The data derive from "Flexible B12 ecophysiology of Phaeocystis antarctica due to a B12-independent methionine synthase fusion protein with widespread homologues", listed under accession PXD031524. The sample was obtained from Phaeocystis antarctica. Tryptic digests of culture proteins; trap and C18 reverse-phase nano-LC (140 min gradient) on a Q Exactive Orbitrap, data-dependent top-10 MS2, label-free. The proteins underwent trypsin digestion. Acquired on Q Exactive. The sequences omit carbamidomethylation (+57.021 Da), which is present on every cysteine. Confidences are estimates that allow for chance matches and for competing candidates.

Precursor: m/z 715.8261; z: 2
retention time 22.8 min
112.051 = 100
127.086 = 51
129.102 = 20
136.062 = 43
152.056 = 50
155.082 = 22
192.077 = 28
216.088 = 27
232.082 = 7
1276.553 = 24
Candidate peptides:
  GPPCTVRPCAGTAS (weak, 60%)
Peak labels: a2 at 127.086, b2 at 155.082, y12 at 1276.553